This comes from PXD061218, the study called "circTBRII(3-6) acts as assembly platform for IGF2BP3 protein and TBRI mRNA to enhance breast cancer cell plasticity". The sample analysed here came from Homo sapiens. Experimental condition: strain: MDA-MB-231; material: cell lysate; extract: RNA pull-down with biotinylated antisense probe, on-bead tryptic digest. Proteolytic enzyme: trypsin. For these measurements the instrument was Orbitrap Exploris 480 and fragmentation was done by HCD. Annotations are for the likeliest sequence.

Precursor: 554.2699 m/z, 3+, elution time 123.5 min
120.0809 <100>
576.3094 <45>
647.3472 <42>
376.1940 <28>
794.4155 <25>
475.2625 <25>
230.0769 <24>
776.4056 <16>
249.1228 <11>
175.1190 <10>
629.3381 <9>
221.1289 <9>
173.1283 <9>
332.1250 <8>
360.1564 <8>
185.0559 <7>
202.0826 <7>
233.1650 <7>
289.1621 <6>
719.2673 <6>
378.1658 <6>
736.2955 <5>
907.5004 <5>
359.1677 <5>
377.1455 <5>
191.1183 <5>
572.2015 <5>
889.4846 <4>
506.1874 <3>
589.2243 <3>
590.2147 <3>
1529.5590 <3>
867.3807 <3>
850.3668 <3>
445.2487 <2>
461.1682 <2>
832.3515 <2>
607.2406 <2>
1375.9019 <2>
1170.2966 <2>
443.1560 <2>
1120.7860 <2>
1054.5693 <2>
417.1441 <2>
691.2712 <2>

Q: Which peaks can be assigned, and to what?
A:
175.1190	y1+ +R
289.1621	y2+ +N
376.1940	y3+ +S
475.2625	y4+ +V
576.3094	y5+ +T
647.3472	y6+ +A
794.4155	y7+ +F
907.5004	y8+ +L
1054.5693	y9+ +F
230.0769	b2+ +DN
377.1455	b3+ +F
506.1874	b4+ +E
607.2406	b5+ +T
867.3807	b7+ +FL
359.1677	y3-NH3+
629.3381	y6-H2O+
776.4056	y7-H2O+
889.4846	y8-H2O+
445.2487	y8-H2O++
589.2243	b5-H2O+
590.2147	b5-NH3+
736.2955	b6-H2O+
850.3668	b7-NH3+
202.0826	a2+
221.1289	int. TF-CO
249.1228	int. TF
360.1564	int. FET-H2O
378.1658	int. FET
120.0809	imm(F)

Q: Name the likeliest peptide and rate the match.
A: DNFETFLFATVSNR
Probability: 0.99